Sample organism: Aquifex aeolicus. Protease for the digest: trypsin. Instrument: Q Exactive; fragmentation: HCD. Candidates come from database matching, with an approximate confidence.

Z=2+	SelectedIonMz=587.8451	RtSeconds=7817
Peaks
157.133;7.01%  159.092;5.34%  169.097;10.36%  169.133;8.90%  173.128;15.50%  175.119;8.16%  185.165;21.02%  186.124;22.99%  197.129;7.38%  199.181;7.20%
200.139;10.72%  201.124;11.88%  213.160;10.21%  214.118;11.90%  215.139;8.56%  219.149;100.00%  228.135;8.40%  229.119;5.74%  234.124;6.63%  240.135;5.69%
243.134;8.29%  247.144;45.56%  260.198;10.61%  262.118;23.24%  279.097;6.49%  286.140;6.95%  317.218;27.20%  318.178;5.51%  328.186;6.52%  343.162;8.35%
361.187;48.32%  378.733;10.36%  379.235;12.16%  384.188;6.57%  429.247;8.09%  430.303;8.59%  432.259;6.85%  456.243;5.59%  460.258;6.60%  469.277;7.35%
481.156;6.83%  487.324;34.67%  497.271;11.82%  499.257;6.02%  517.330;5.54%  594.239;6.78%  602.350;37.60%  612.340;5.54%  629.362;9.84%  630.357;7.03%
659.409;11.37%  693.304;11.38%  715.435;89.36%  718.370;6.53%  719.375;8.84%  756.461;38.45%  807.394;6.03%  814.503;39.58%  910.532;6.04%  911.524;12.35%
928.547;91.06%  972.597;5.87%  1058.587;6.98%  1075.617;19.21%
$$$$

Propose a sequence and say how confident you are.
VFNVLDGIGIK
How sure: 0.99

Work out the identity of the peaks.
260.198,y2+
317.218,y3+
430.303,y4+
487.324,y5+
602.350,y6+
715.435,y7+
814.503,y8+
928.547,y9+
1075.617,y10+
247.144,b2+
361.187,b3+
460.258,b4+
910.532,y9-H2O+
911.524,y9-NH3+
1058.587,y10-NH3+
219.149,a2+
432.259,a4+
185.165,int VL-CO
186.124,int NV-CO
201.124,int LD-CO
213.160,int VL
214.118,int NV
228.135,int GIG
229.119,int LD
234.124,int FN-CO
262.118,int FN
286.140,int LDG
328.186,int VLD
343.162,int DGIG